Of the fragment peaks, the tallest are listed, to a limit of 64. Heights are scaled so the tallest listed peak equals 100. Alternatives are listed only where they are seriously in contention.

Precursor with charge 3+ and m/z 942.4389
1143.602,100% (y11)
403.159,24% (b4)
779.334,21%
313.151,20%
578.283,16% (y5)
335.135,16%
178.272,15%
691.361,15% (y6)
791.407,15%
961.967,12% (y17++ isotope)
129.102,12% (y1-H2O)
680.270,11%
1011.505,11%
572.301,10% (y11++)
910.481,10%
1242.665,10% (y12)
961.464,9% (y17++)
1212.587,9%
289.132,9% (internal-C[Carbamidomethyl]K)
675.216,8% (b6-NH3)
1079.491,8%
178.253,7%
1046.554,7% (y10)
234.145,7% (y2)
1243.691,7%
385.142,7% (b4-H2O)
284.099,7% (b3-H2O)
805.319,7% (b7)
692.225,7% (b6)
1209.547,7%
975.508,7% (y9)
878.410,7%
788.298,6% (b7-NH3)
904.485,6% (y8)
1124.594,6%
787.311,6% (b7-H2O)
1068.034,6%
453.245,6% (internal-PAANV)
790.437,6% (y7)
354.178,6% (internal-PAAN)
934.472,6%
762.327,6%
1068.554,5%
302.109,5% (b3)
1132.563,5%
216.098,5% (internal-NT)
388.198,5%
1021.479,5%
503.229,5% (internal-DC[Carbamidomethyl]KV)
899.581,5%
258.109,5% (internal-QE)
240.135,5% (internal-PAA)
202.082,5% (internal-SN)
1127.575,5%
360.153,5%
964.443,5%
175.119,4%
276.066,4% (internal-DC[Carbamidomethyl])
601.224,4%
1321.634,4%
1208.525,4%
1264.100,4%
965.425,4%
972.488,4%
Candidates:
1. [Carbamyl]-GSNTC[Carbamidomethyl]ELVFEDC[Carbamidomethyl]KVPAANVLSQESK - moderate, 80%
2. anything else - very weak, 20%
Neutral mass: 2824.295 Da

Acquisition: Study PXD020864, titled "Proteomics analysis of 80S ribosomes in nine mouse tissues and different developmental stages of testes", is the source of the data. Derived from Mus musculus. Conditions of this sample: material: kidney; time: adult; extract: 80S ribosome (monosome) proteins. Digest: trypsin. How were the spectra acquired? On Orbitrap Fusion Lumos, using HCD.